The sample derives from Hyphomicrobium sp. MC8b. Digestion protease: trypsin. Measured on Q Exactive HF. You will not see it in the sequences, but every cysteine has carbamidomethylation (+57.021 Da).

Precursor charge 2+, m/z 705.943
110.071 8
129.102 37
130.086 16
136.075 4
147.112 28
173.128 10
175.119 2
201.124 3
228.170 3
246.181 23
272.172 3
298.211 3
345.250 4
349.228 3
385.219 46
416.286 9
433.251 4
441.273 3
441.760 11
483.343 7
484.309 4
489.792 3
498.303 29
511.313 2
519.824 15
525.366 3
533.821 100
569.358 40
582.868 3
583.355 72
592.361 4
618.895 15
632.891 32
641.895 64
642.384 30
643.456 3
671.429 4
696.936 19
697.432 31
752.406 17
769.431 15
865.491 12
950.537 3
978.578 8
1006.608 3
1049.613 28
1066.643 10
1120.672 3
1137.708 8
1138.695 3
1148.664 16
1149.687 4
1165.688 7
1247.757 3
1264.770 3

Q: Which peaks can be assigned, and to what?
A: 129.102 is y1-H2O, 130.086 is y1-NH3, 147.112 is y1, 228.170 is y2-H2O, 246.181 is y2, 298.211 is internal-ILA, 345.250 is y3, 385.219 is b6^2, 416.286 is y4, 433.251 is b7-NH3^2, 441.760 is b7^2, 489.792 is b8-NH3^2, 498.303 is b8^2, 525.366 is b4, 533.821 is b9^2, 583.355 is b10^2, 632.891 is b11^2, 696.936 is precursor-H2O^2, 697.432 is precursor-NH3^2, 752.406 is b6-NH3, 769.431 is b6, 865.491 is b7-NH3, 978.578 is b8-NH3, 1049.613 is b9-NH3, 1066.643 is b9, 1264.770 is b11

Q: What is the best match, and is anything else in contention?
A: VLRREDILAVVK
Chance of being right: 0.99